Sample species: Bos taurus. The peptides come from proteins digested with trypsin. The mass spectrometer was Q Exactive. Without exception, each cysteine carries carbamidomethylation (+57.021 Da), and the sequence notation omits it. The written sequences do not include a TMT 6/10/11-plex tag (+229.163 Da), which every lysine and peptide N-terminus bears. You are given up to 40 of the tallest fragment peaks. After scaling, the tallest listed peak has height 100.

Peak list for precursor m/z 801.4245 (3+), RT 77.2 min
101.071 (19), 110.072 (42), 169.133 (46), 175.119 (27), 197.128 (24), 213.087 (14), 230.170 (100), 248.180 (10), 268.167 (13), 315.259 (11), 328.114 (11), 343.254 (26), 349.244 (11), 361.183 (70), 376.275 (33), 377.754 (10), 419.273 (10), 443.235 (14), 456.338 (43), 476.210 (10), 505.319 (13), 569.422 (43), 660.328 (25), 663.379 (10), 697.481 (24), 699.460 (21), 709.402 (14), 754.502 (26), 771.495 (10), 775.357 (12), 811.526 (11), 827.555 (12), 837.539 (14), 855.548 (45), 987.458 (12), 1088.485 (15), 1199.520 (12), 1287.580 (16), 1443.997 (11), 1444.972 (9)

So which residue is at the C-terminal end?
Arginine, symbol R.

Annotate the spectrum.
101.071 [Imm-Q], 169.133 [int PV-28], 175.119 [y1], 197.128 [int PV], 230.170 [tag ion], 268.167 [int PVA], 315.259 [a1], 343.254 [b1], 361.183 [y3], 456.338 [b2], 476.210 [y4], 569.422 [b3], 660.328 [y6], 697.481 [b4], 754.502 [b5], 775.357 [y7], 827.555 [a6], 837.539 [b6-18], 855.548 [b6], 1088.485 [y10-64], 1287.580 [y12-64]

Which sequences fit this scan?
ILLQGTPVAQM(ox)TEDAIDGER (90%)

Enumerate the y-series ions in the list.
y1, y3, y4, y6 and y7.